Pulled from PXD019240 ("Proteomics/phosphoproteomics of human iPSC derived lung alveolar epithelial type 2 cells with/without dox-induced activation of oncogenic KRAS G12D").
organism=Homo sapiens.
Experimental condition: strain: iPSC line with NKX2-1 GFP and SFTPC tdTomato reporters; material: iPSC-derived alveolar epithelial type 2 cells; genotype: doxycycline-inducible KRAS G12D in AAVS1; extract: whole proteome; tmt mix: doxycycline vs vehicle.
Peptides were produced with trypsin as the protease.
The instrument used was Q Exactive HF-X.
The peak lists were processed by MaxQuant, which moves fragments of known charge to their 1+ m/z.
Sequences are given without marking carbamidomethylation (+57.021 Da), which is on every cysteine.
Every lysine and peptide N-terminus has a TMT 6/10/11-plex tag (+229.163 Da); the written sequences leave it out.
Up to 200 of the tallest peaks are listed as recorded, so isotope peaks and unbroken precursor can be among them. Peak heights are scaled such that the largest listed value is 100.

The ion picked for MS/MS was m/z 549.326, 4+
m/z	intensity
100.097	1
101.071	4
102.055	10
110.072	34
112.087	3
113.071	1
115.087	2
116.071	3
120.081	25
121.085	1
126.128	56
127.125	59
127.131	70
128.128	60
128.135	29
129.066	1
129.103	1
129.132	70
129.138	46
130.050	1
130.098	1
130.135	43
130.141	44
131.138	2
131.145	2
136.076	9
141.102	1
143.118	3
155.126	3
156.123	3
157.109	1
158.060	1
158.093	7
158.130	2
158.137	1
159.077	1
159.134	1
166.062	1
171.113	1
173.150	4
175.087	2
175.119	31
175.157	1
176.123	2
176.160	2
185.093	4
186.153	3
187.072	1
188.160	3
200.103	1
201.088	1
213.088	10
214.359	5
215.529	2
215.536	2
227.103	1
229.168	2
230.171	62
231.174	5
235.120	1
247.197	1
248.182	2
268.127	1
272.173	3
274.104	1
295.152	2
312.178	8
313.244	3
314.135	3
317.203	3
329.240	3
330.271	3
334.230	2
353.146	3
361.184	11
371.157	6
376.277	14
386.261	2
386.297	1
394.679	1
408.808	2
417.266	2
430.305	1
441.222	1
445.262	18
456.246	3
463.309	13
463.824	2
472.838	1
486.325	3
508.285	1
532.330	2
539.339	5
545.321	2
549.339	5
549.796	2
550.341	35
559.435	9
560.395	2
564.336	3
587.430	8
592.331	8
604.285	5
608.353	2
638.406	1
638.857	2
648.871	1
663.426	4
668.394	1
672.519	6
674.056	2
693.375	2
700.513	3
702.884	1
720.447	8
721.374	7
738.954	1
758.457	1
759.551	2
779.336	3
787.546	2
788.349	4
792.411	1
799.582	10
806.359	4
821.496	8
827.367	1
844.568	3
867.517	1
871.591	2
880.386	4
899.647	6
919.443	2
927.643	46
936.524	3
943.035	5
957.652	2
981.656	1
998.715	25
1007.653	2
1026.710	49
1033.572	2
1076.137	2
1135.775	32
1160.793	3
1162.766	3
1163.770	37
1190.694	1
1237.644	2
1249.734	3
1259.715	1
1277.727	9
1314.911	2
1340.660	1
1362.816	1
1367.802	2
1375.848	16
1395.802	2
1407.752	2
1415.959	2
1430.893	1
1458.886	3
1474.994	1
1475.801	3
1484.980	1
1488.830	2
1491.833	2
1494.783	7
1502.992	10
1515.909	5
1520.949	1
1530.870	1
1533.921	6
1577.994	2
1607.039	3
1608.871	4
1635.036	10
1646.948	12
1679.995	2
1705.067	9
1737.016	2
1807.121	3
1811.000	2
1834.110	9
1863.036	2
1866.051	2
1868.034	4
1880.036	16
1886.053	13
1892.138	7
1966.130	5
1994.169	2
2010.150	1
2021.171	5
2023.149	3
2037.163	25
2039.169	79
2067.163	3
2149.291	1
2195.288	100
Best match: KISGLKTSMAEGER
Match probability: 90%
Lower-ranked matches: none found
Molecular formula: C86[13C]12H171N22[15N]3O28S
Protein: DNA-directed RNA polymerases I and III subunit RPAC2 (POLR1D, P0DPB6)
Location: 10-23
Species: Homo sapiens
Marked peaks: 175.119 y1, 361.184 y3, 779.336 y7, 880.386 y8, 1237.644 y9, 1407.752 y11, 1494.783 y12, 587.430 b1, 700.513 b2, 787.546 b3, 844.568 b4, 957.652 b5, 1314.911 b6, 1415.959 b7, 1502.992 b8, 1705.067 b10, 1834.110 b11, 157.109 y1-H2O, 158.093 y1-NH3, 1484.980 b8-H2O, 559.435 a1, 672.519 a2, 759.551 a3, 1474.994 a8, 102.055 imm. E, 112.087 imm. R-NH3, 230.171 intact tag, 126.128 tag reporter, 127.125 tag reporter, 127.131 tag reporter, 128.128 tag reporter, 128.135 tag reporter, 129.132 tag reporter, 129.138 tag reporter, 130.135 tag reporter, 130.141 tag reporter, 131.138 tag reporter, 131.145 tag reporter, 176.123 y1 isotope, 231.174 intact tag isotope